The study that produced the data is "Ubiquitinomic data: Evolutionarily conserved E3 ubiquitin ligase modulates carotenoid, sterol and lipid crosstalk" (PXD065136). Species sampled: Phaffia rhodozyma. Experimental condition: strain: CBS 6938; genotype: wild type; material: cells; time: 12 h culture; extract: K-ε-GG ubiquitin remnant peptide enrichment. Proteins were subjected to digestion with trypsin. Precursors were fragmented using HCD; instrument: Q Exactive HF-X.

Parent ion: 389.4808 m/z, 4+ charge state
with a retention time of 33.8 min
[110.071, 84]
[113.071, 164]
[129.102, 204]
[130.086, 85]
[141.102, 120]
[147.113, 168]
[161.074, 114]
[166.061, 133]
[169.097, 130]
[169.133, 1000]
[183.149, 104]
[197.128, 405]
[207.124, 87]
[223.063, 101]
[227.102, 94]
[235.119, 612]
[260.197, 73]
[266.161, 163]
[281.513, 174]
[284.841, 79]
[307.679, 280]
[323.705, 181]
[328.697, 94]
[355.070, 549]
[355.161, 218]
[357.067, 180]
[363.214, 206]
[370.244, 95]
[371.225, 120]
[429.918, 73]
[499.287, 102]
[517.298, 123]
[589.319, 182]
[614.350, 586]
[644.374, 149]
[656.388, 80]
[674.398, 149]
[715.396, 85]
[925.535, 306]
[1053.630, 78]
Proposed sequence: APVPHKPITPEQLK
Match probability: 0.99
Formula: C72H119N19O19
Precursor mass error: +0.7 ppm
Share of listed intensity explained: 44%
Bonds covered: 9 of 13
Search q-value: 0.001
Protein: Serine-type endopeptidase (A0A0F7SPB2)
Taxon: Phaffia rhodozyma
Measured neutral mass: 1553.894 Da
Cleavage: one end was not made by the enzyme
Residues the ladder does not order: A1-P2, P4-H5, P7-I8, E11-Q12
Marked peaks:
- 147.113: y1 +K
- 260.197: y2 +L
- 517.298: y4 +EQ
- 614.350: y5 +P
- 307.679: y5++
- 715.396: y6 +T
- 925.535: y8 +PI
- 1053.630: y9 +K
- 644.374: y11++ +PH
- 429.918: y11+++
- 169.097: b2 +AP
- 129.102: y1-H2O
- 130.086: y1-NH3
- 370.244: y3-H2O
- 371.225: y3-NH3
- 499.287: y4-H2O
- 141.102: a2
- 355.161: internal-PEQ
- 363.214: internal-PHK
- 656.388: internal-PVPHKP
- 674.398: internal-PHKPIT
- 110.071: imm. H